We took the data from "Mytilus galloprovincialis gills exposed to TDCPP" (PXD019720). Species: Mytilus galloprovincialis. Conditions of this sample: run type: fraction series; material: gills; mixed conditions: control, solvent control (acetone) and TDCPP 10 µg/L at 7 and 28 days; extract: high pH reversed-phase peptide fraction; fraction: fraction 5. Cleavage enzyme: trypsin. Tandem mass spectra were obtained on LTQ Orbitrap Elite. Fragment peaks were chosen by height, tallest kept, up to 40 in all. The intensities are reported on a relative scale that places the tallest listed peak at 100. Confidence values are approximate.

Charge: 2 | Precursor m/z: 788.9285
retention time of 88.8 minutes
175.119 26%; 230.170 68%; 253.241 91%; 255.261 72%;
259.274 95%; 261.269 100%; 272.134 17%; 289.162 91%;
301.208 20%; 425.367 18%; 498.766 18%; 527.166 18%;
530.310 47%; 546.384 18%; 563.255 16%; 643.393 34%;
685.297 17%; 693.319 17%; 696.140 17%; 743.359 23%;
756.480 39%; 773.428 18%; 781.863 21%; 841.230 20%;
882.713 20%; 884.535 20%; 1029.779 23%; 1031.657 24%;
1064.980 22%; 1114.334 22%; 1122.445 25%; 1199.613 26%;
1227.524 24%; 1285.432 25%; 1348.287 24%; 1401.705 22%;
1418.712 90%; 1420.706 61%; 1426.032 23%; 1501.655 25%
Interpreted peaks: 175.119 = y_1+ +R | 289.162 = y_2+ +N | 693.319 = y_6+ | 301.208 = b_1+ +[+229.1629]-A | 530.310 = b_3+ +QT | 643.393 = b_4+ +L | 756.480 = b_5+ +L | 884.535 = b_6+ +Q | 272.134 = y_2-NH3+ | 230.170 = whole tag
Top candidate: [+229.1629]-AQTLLQSTTDNR, 99%
Error: +0.3 ppm | Species: Mytilus galloprovincialis | Observed mass: 1575.842 Da